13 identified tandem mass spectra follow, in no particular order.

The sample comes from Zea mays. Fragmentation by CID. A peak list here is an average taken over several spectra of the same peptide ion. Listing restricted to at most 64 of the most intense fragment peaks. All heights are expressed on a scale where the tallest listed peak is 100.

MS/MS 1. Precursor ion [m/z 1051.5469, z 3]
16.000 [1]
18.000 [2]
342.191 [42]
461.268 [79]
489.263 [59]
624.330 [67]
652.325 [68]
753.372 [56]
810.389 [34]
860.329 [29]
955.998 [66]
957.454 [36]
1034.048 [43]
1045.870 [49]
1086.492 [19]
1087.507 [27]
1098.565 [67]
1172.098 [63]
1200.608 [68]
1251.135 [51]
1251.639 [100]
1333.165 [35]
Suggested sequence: LLDFYTGFEGVSTLVDVGGGVGATLHAITSR - 0.90
Mods: none
Backbone bonds with an ion: 8 of 30
Explained peaks: {"b3": 342.191, "a4": 461.268, "b4": 489.263, "a5": 624.330, "b5": 652.325, "b6": 753.372, "b7": 810.389, "y20++": 955.998, "b8": 957.454, "y22++": 1034.048, "p-NH3+++": 1045.870, "b9": 1086.492, "y23++": 1098.565, "y24++": 1172.098, "y25++": 1200.608, "y26++": 1251.135, "y26++ iso1": 1251.639}

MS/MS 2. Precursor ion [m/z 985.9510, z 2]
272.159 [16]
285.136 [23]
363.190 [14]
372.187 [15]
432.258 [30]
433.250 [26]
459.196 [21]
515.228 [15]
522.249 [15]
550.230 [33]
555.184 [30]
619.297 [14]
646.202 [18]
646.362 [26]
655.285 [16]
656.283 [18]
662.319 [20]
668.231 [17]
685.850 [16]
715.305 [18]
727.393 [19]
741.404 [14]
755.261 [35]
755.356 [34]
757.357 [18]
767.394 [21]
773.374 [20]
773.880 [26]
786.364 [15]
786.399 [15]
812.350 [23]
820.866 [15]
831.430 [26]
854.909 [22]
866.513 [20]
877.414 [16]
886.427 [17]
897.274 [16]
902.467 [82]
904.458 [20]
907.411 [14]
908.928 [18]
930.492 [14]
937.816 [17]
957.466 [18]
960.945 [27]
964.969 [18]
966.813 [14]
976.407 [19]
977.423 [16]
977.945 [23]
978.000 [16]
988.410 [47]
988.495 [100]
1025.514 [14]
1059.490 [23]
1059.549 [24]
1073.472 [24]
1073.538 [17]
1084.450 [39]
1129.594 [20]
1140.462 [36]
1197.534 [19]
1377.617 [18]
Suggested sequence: MMYEEASQVANDAVGSIR - 0.90
Mods: none
Backbone bonds with an ion: 8 of 17
Explained peaks: {"y4": 432.258, "b4": 555.184, "b6": 755.261, "y15++": 773.374, "y15++ iso1": 773.880, "y8": 831.430, "y16++": 854.909, "y9": 902.467, "p-NH3++": 977.423, "y11": 1129.594, "b10": 1140.462}

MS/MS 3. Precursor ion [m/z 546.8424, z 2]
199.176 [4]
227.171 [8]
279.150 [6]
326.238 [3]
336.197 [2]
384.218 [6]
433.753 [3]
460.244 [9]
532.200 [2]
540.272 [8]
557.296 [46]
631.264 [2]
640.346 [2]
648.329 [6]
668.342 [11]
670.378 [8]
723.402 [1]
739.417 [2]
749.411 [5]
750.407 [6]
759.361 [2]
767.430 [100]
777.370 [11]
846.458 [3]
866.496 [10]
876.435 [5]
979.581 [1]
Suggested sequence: LLVPLPPTSR - 0.99
Mods: none
Backbone bonds with an ion: 6 of 9
Explained peaks: {"a2": 199.176, "b2": 227.171, "y5++": 279.150, "b3": 326.238, "y7++": 384.218, "y8++": 433.753, "y4": 460.244, "y5-NH3": 540.272, "y5": 557.296, "y6": 670.378, "y7-NH3": 750.407, "y7": 767.430, "y8": 866.496, "y9": 979.581}

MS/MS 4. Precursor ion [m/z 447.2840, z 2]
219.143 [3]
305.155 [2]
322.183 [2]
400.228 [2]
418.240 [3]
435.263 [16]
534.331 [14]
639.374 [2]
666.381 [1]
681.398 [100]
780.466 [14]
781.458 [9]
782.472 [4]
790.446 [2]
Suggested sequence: LVFVLFR - 0.99
Mods: none
Backbone bonds with an ion: 5 of 6
Explained peaks: {"y2-NH3": 305.155, "y2": 322.183, "y3-NH3": 418.240, "y3": 435.263, "y4": 534.331, "y5": 681.398, "y6": 780.466, "y6 iso1": 781.458, "y6 iso2": 782.472}

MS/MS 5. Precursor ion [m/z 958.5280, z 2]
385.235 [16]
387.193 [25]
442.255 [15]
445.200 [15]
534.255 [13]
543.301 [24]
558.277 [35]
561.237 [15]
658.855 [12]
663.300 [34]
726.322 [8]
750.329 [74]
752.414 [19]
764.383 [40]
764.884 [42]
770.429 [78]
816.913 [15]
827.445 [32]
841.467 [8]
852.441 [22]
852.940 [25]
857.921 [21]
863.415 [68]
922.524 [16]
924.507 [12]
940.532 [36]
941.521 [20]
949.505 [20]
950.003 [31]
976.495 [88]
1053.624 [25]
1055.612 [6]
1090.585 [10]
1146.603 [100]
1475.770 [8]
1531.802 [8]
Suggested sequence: LVATGTNIGIILSEFDPR - 0.99
Mods: none
Backbone bonds with an ion: 13 of 17
Explained peaks: {"b4": 385.235, "y3": 387.193, "b5": 442.255, "y4": 534.255, "b6": 543.301, "y5": 663.300, "y6": 750.329, "b8-H2O": 752.414, "b8": 770.429, "y15++": 816.913, "b9": 827.445, "y16++": 852.441, "y16++ iso1": 852.940, "y7": 863.415, "b10-H2O": 922.524, "b10": 940.532, "b10 iso1": 941.521, "p-H2O++": 949.505, "p-NH3++": 950.003, "y8": 976.495, "b11": 1053.624, "y10": 1146.603, "y14": 1531.802}

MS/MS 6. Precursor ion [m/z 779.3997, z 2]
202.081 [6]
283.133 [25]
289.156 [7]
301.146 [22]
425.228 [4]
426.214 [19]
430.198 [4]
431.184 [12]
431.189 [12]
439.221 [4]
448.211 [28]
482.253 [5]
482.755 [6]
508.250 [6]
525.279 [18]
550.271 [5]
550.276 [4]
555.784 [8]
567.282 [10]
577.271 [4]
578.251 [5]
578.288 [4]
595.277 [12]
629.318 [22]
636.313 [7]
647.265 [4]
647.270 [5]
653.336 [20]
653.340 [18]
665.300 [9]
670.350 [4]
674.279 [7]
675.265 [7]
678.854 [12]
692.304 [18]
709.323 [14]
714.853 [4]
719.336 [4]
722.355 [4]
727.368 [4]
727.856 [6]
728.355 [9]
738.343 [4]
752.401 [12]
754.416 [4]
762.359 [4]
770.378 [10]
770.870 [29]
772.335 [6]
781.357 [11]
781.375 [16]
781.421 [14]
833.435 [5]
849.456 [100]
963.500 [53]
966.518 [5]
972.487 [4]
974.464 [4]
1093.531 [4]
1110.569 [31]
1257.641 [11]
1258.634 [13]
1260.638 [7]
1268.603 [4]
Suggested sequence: NSVFFNPVQVHNR - 0.99
Mods: none
Backbone bonds with an ion: 11 of 12
Explained peaks: {"b2": 202.081, "b3-H2O": 283.133, "y2": 289.156, "b3": 301.146, "y7++": 425.228, "y3": 426.214, "b4-H2O": 430.198, "b4-NH3": 431.189, "int NPVQ": 439.221, "b4": 448.211, "y8++": 482.253, "y8++ iso1": 482.755, "y4-NH3": 508.250, "y4": 525.279, "y9++": 555.784, "a5": 567.282, "b5-H2O": 577.271, "b5-NH3": 578.251, "b5": 595.277, "y10++": 629.318, "y5-NH3": 636.313, "y5": 653.340, "y11-NH3++": 670.350, "y11++": 678.854, "b6-NH3": 692.304, "b6": 709.323, "y12++": 722.355, "y6": 752.401, "p-H2O++": 770.378, "p-NH3++": 770.870, "y7": 849.456, "y8": 963.500, "y9-NH3": 1093.531, "y9": 1110.569, "y10": 1257.641, "y10 iso1": 1258.634}

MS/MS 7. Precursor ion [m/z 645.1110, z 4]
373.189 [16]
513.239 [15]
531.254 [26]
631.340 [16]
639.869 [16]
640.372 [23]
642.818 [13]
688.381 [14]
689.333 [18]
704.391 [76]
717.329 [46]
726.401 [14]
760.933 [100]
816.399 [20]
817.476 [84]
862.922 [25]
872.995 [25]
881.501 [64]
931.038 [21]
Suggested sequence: LVC(cam)SAWVQLIEVRPSILESHLK - 0.90
Mods: carbamidomethylation on C3
Backbone bonds with an ion: 9 of 21
Explained peaks: {"b3": 373.189, "b5-H2O": 513.239, "b5": 531.254, "y11++": 639.869, "y11++ iso1": 640.372, "a6": 689.333, "y12++": 704.391, "b6": 717.329, "y6": 726.401, "y13++": 760.933, "b7": 816.399, "y14++": 817.476, "y15-NH3++": 872.995, "y15++": 881.501, "y16++": 931.038}

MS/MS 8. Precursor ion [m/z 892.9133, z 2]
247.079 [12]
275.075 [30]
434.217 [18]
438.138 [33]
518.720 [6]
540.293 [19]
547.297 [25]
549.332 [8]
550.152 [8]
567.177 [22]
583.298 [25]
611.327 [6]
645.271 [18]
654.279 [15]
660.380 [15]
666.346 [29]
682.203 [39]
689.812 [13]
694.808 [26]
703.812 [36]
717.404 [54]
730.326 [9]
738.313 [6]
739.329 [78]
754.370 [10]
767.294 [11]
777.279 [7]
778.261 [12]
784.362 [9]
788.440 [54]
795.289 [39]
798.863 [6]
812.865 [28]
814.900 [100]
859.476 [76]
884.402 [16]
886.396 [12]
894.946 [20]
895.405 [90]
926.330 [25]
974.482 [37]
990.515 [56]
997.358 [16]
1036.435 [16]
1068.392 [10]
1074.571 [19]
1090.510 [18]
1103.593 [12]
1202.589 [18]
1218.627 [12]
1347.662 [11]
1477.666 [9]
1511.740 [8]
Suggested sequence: NC(cam)YEDLMAAGILDATK - 0.99
Mods: carbamidomethylation on C2
Backbone bonds with an ion: 11 of 15
Explained peaks: {"a2": 247.079, "b2": 275.075, "y4": 434.217, "b3": 438.138, "y5": 547.297, "b4-NH3": 550.152, "b4": 567.177, "y6": 660.380, "b5": 682.203, "y7": 717.404, "a6": 767.294, "b6-H2O": 777.279, "b6-NH3": 778.261, "y8": 788.440, "b6": 795.289, "y9": 859.476, "b7": 926.330, "y10": 990.515, "b8": 997.358, "b9": 1068.392, "y11": 1103.593, "y12": 1218.627, "y13": 1347.662}

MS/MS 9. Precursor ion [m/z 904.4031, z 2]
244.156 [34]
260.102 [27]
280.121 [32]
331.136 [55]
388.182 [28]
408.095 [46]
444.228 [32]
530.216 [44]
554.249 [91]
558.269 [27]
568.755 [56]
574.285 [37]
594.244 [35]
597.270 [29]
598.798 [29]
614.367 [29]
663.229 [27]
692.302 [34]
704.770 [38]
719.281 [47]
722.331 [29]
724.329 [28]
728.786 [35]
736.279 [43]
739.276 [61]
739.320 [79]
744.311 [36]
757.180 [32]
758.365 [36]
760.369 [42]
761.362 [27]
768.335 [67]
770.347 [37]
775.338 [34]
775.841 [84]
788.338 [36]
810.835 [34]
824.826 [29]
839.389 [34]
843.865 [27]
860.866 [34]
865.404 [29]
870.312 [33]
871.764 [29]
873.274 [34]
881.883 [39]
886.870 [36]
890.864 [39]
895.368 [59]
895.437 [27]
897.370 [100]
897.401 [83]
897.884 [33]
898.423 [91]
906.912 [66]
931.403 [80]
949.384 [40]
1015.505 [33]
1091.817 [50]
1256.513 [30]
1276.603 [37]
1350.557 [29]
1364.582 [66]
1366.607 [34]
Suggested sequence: MQALSM(ox)QAYDVYSER - 0.90
Mods: oxidation on M6
Backbone bonds with an ion: 6 of 14
Explained peaks: {"b2": 260.102, "b3": 331.136, "b4": 444.228, "y4": 554.249, "y12++": 739.320, "y6": 768.335, "b7-H2O": 788.338, "p-H2O++": 895.368, "y7": 931.403, "y11": 1364.582}

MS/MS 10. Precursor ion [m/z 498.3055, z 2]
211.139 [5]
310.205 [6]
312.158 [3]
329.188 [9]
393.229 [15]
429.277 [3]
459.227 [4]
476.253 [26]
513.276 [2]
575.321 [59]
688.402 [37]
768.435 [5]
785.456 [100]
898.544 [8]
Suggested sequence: PLPLVFPGR - 0.99
Mods: none
Backbone bonds with an ion: 6 of 8
Explained peaks: {"b2": 211.139, "int PLV": 310.205, "y3-NH3": 312.158, "y3": 329.188, "y7++": 393.229, "y4-NH3": 459.227, "y4": 476.253, "y5": 575.321, "y6": 688.402, "y7-NH3": 768.435, "y7": 785.456, "y8": 898.544}

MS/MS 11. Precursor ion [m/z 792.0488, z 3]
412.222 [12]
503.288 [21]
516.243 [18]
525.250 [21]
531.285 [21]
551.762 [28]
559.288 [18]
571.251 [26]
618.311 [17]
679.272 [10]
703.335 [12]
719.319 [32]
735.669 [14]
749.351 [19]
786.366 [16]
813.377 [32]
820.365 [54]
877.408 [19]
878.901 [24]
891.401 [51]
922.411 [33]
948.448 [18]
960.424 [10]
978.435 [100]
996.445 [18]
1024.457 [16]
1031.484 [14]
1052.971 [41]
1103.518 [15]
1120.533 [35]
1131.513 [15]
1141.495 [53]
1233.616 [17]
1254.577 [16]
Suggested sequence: LGVGGFSMGAATALYSATC(cam)FAHGK - 0.99
Mods: carbamidomethylation on C19
Backbone bonds with an ion: 15 of 23
Explained peaks: {"y4": 412.222, "a6": 503.288, "b6": 531.285, "y5": 559.288, "y10++": 571.251, "b7": 618.311, "y6": 719.319, "b8": 749.351, "p-NH3+++": 786.366, "y16++": 813.377, "y7": 820.365, "b10": 877.408, "y17++": 878.901, "y8": 891.401, "y18++": 922.411, "b11": 948.448, "y9-H2O": 960.424, "y9": 978.435, "y20++": 1024.457, "b12-H2O": 1031.484, "y21++": 1052.971, "b13": 1120.533, "y10": 1141.495, "b14": 1233.616, "y11": 1254.577}

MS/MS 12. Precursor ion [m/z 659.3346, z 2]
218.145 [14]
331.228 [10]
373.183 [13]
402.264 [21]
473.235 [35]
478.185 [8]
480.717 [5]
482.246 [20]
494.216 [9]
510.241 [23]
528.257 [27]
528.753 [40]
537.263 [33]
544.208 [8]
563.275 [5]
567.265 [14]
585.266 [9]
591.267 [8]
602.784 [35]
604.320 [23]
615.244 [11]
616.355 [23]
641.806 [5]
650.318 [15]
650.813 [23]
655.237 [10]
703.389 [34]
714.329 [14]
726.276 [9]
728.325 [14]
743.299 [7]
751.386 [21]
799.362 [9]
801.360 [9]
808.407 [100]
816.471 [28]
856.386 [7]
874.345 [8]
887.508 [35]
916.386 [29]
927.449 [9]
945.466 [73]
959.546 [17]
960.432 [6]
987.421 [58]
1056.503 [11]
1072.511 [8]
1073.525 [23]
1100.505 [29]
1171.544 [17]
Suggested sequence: LMQHGFSDAIAK - 0.99
Mods: none
Backbone bonds with an ion: 11 of 11
Explained peaks: {"y2": 218.145, "y3": 331.228, "b3": 373.183, "y4": 402.264, "y9++": 473.235, "a4": 482.246, "b9++": 494.216, "b4": 510.241, "y10-H2O++": 528.257, "y10-NH3++": 528.753, "y10++": 537.263, "b5": 567.265, "y11++": 602.784, "y6": 604.320, "p-H2O++": 650.318, "p-NH3++": 650.813, "b6": 714.329, "y7": 751.386, "b7": 801.360, "y8": 808.407, "b8": 916.386, "y9-H2O": 927.449, "y9": 945.466, "b9": 987.421, "y10-NH3": 1056.503, "a10": 1072.511, "y10": 1073.525, "b10": 1100.505, "b11": 1171.544}

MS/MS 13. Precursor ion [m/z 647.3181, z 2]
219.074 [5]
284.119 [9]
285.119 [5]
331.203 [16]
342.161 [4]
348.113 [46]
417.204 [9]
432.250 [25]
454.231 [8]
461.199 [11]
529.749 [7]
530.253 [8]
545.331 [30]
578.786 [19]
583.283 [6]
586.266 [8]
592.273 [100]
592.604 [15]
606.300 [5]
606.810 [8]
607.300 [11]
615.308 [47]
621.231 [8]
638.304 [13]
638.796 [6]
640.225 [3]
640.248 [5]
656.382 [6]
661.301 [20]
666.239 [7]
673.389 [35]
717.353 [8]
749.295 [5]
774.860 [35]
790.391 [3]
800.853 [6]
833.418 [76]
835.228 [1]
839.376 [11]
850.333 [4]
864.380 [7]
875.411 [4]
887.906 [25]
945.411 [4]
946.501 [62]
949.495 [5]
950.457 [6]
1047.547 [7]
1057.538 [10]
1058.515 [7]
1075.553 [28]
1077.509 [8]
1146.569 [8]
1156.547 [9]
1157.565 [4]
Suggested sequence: M(ox)AELC(cam)QLTGVR - 0.99
Mods: oxidation on M1 and carbamidomethylation on C5
Backbone bonds with an ion: 8 of 10
Explained peaks: {"b2": 219.074, "b3-CH4SO": 284.119, "y3": 331.203, "b3": 348.113, "y7++": 417.204, "y4": 432.250, "b4": 461.199, "y9-NH3++": 529.749, "y9-NH3++ iso1": 530.253, "y5": 545.331, "p-CH4SO++": 615.308, "b5": 621.231, "p-H2O++": 638.304, "p-NH3++": 638.796, "y6": 673.389, "b6": 749.295, "y7": 833.418, "b8-H2O": 945.411, "y8": 946.501, "y9-H2O": 1057.538, "y9-NH3": 1058.515, "y9": 1075.553, "y10": 1146.569}